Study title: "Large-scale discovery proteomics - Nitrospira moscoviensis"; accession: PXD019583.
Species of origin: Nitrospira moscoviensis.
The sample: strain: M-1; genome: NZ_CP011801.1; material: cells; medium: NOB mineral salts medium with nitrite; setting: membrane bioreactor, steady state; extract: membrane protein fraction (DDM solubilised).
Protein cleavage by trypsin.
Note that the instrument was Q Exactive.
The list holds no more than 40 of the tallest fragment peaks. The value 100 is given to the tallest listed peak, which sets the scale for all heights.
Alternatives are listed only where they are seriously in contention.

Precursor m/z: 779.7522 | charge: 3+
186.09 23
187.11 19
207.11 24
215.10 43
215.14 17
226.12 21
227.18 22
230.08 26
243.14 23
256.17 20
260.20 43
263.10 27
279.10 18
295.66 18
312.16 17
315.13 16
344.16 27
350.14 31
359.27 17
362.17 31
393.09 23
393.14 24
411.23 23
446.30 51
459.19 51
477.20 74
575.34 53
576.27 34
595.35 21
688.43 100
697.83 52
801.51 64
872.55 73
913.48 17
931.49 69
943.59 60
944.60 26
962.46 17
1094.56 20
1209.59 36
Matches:
1. (fo)-VSFDVNKLYDNAAAIIESVIK | 80%
2. VS(fo)FDVNKLYDNAAAIIESVIK | 5%
3. something else | 15%
These differ only in where the modification sits.
Source protein: Large ribosomal subunit protein uL1 (rplA, A0A0K2G9K8)
Residues: 174-194
Identified fragments, taking the likeliest candidate: y6 at 688.43, b4 at 477.20, y8 at 872.55, b8 at 931.49, y7 at 801.51, y9 at 943.59, y5 at 575.34, b12++ at 697.83, y4 at 446.30, b4-H2O at 459.19, y2 at 260.20, b2 at 215.10, b10 at 1209.59, b5 at 576.27, b3 at 362.17, int(SFD) at 350.14, int(FD) at 263.10, b3-H2O at 344.16, int(DN) at 230.08, int(YDN) at 393.14, int(NA) at 186.09, int(IE) at 243.14, int(II) at 227.18, int(AAI) at 256.17, b9 at 1094.56, a2 at 187.11, int(YD) at 279.10, b8-H2O at 913.48, y4-NH3++ at 215.14, y3 at 359.27